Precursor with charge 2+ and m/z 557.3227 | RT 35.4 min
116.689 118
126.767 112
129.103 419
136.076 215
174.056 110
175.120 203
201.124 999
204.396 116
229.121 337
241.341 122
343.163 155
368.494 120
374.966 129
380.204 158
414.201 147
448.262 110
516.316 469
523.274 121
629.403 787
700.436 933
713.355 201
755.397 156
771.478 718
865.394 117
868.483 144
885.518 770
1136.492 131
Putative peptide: DLNAALELVR, 0.99
Theoretical neutral mass: 1112.6190 Da
Precursor mass error: +10.7 ppm
Explained intensity: 70%
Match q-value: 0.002
Protein: Bifunctional purine biosynthesis protein PurH (purH, A0A1M6IV41)
Order not fixed by the main ion series: D1-L2, E7-V9
Peak assignments:
- 175.120: y1
- 201.124: a2
- 229.121: b2
- 343.163: b3
- 414.201: b4
- 516.316: y4
- 629.403: y5
- 700.436: y6
- 771.478: y7
- 868.483: y8-17
- 885.518: y8

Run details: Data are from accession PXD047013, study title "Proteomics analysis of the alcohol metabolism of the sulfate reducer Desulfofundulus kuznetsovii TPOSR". The sample was obtained from Desulfofundulus sp. TPOSR. Conditions of this sample: strain: TPOSR (DSM 110707); genome: GCF_011393055.1; material: cells; treatment: methanol (20 mM) as electron donor; time: mid-exponential phase. Proteins were cut into peptides with trypsin. Fragmentation by HCD; spectra measured on Orbitrap Exploris 480.